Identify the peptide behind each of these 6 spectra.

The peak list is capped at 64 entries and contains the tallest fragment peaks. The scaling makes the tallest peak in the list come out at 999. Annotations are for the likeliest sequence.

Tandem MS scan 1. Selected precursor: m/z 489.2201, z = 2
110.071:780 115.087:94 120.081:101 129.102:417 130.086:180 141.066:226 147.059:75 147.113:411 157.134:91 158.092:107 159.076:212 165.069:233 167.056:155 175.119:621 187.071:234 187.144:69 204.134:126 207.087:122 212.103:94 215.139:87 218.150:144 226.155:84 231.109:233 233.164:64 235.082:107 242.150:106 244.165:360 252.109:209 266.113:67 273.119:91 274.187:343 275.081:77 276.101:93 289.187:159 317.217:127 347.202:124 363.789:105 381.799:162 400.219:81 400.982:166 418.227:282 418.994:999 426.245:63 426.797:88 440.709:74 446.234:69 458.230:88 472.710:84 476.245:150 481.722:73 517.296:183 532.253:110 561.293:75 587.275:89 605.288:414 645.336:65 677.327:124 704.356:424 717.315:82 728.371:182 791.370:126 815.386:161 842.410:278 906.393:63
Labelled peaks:
y1 +K	147.11
y2 +A	218.15
y3 +A	289.19
y4 +E	418.23
y5 +V	517.30
y6 +C[Carbamidomethyl]	677.33
y7 +N	791.37
y8 +D	906.39
b2 +AD	187.07
y1-H2O	129.10
y1-NH3	130.09
y4-H2O	400.22
a2	159.08
a3	273.12
Candidates:
* ADNC[Carbamidomethyl]VEAAK [high]
Explained intensity: 23%
Cleavages seen: 8 of 8

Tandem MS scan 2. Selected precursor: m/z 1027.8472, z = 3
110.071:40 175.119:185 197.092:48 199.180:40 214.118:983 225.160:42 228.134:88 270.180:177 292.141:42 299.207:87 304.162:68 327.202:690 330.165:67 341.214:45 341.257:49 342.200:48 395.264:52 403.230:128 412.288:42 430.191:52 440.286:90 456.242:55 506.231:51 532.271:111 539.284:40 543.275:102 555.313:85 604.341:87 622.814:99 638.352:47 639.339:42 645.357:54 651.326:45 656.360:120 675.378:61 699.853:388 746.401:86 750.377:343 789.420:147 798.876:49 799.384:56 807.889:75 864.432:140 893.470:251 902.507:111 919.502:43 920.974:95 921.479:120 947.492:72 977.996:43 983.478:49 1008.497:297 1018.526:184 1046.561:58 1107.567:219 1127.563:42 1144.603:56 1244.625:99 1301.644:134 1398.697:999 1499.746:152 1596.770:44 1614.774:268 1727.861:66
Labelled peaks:
y1 +R	175.12
y6	604.34
y7 +A	675.38
y8 +N	789.42
y9 +L	902.51
y11 +NQ	1144.60
y21++	1127.56
b3 +VGL	270.18
b6 +VGE	555.31
imm. H	110.07
Candidates:
* VGLVGEDGTPHQGLVDFTDNQLNAGTGTIR [fairly high]
Explained intensity: 11%
Cleavages seen: 9 of 29

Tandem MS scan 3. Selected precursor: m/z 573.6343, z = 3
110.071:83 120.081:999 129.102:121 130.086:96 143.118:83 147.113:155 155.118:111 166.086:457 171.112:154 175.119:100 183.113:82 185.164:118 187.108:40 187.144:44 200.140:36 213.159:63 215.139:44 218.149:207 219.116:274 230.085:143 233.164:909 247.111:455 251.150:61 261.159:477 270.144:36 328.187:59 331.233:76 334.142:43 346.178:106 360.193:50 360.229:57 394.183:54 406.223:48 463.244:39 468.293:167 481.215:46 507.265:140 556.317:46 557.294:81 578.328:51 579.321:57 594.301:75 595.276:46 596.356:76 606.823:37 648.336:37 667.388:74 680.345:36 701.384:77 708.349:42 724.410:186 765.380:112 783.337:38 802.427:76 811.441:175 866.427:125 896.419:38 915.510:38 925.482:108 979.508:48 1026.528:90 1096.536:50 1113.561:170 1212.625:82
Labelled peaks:
y1 +K	147.11
y2 +A	218.15
y3 +I	331.23
y4 +H	468.29
y5 +Q	596.36
y6 +A	667.39
y7 +G	724.41
y8 +S	811.44
y8++	406.22
y9 +N	925.48
y9++	463.24
y10 +T	1026.53
y11 +S	1113.56
y12 +V	1212.63
y12++	606.82
y13++ +M[Oxidation]	680.35
b2 +FL	261.16
b3 +V	360.23
b4 +M[Oxidation]	507.27
y1-H2O	129.10
y1-NH3	130.09
y2-H2O	200.14
y5-NH3	579.32
y11-NH3	1096.54
y13-CH4SO++	648.34
a2	233.16
LV-CO internal	185.16
VS internal	187.11
LV internal	213.16
VM[Oxidation]-CO internal	219.12
VM[Oxidation] internal	247.11
HI internal	251.15
M[Oxidation]VS internal	334.14
VM[Oxidation]V internal	346.18
LVM[Oxidation] internal	360.19
GAQH internal	394.18
imm. H	110.07
imm. F	120.08
Candidates:
* FLVM[Oxidation]VSTNSGAQHIAK [high]
Explained intensity: 73%
Cleavages seen: 14 of 15

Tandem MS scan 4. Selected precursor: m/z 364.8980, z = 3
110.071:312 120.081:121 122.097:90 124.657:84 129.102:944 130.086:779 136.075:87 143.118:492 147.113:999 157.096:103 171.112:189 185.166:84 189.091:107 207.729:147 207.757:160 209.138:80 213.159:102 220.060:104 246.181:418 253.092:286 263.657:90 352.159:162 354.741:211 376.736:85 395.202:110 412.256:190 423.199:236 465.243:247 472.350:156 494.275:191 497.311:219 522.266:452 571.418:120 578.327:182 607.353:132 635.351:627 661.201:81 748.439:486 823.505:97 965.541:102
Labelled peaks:
y1 +K	147.11
y2 +V	246.18
y4 +LL	472.35
y5 +V	571.42
y6++ +H	354.74
y7 +D	823.51
y7++	412.26
y9++ +GL	497.31
b2 +VG	157.10
b5 +LDH	522.27
y1-NH3	130.09
a2	129.10
a5	494.28
GL-CO internal	143.12
GL internal	171.11
VL-CO internal	185.17
VL internal	213.16
DH internal	253.09
DHV internal	352.16
GLDH internal	423.20
LDHV internal	465.24
imm. H	110.07
Candidates:
* VGLDHVLLVK [high]
Explained intensity: 71%
Cleavages seen: 8 of 9

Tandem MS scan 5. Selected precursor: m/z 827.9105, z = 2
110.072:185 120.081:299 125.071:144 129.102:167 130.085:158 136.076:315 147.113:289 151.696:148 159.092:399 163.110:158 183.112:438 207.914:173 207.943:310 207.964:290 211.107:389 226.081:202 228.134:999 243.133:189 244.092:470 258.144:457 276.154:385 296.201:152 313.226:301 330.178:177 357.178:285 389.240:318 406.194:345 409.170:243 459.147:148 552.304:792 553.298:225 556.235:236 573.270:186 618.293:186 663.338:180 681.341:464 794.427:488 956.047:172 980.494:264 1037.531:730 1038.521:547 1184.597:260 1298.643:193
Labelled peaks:
y1 +K	147.11
y2 +E	276.15
y3 +L	389.24
y4 +Y	552.30
y5 +E	681.34
y6 +L	794.43
y7 +W	980.49
y8 +G	1037.53
y9 +F	1184.60
y10 +N	1298.64
b2 +LN	228.13
b3 +E	357.18
b5 +NF	618.29
y1-H2O	129.10
y1-NH3	130.09
y2-H2O	258.14
y5-H2O	663.34
b2-NH3	211.11
NE-H2O internal	226.08
LE internal	243.13
NE internal	244.09
LEY internal	406.19
imm. F	120.08
imm. Y	136.08
imm. W	159.09
Candidates:
* LNENFGWLEYLEK [high]
Explained intensity: 69%
Cleavages seen: 11 of 12

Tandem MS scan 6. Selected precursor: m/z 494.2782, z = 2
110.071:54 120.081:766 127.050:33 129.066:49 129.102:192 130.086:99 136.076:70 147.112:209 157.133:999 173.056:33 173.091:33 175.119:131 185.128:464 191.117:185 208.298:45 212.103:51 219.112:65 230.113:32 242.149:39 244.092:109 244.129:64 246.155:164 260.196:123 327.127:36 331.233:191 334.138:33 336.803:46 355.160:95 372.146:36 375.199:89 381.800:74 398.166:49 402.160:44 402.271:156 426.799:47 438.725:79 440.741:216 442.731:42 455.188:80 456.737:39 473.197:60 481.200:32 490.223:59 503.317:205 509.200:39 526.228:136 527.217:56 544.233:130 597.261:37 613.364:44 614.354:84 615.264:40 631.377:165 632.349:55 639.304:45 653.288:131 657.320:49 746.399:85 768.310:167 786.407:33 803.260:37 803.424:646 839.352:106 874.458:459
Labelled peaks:
y1 +K	147.11
y2 +L	260.20
y3 +A	331.23
y4 +A	402.27
y5 +T	503.32
y6 +Q	631.38
y7 +D	746.40
y8 +G	803.42
y9 +A	874.46
b2 +LA	185.13
b3 +G	242.15
b7	657.32
y1-H2O	129.10
y1-NH3	130.09
y6-H2O	613.36
y6-NH3	614.35
b7-H2O	639.30
a2	157.13
AG internal	129.07
GD internal	173.06
TA internal	173.09
QT-H2O internal	212.10
QT internal	230.11
DQ internal	244.09
TAA internal	244.13
GDQT internal	402.16
Candidates:
* LAGDQTAALK [high]
Explained intensity: 57%
Cleavages seen: 9 of 9

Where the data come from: Enzymatic digestion was performed using trypsin. Spectra were recorded on Q Exactive using HCD fragmentation.